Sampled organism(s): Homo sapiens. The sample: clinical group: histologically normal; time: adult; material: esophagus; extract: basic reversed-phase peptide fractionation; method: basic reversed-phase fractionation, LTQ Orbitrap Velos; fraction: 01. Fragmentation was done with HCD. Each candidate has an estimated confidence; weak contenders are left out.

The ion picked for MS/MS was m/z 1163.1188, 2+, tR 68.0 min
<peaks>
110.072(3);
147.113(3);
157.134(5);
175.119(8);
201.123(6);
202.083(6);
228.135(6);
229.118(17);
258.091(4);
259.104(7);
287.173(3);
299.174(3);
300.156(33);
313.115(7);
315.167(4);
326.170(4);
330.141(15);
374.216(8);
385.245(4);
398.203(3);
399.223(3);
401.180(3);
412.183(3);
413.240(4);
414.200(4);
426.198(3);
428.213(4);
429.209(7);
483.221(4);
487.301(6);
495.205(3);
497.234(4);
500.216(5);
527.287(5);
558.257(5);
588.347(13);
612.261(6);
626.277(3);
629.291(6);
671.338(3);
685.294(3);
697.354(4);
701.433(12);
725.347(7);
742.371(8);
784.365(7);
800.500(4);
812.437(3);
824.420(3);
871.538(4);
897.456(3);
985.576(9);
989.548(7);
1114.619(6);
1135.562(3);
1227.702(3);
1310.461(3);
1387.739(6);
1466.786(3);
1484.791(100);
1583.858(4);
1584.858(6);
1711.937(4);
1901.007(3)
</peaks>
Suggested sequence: VEAINSGAVPC[Carbamidomethyl]LENAVITLAQR, probability 0.99
Molecular formula: C99H169N29O33S | Monoisotopic mass: 2324.2158 Da | Error: +3.1 ppm | Explained intensity: 75% | Cleavages seen: 18 of 21 | From protein: Guanylate-binding protein 6 (GBP6, Q6ZN66) | Location: 300-321 | Organism: Homo sapiens | Neutral mass: 2324.223 Da | Order taken from the database: V1-E2, S6-G7, A20-Q21
Fragment annotation: {"175.119": "y1", "201.123": "a2", "202.083": "int(NS)", "228.135": "int(IN)", "229.118": "b2", "258.091": "int(PC[Carbamidomethyl])", "259.104": "int(NSG)", "299.174": "int(AIN)", "300.156": "b3", "315.167": "int(INS)", "330.141": "int(NSGA)", "374.216": "y3", "385.245": "a4", "413.240": "b4", "414.200": "int(ENAV)", "428.213": "int(EAIN)", "487.301": "y4", "500.216": "int(PC[Carbamidomethyl]LE)", "527.287": "b5", "588.347": "y5", "671.338": "b7", "685.294": "int(PC[Carbamidomethyl]LENA)", "701.433": "y6", "725.347": "b8-NH3", "742.371": "b8", "800.500": "y7", "824.420": "b9-NH3", "871.538": "y8", "985.576": "y9", "1114.619": "y10", "1227.702": "y11", "1387.739": "y12", "1466.786": "y13-H2O", "1484.791": "y13", "1583.858": "y14", "1584.858": "y14 iso1"}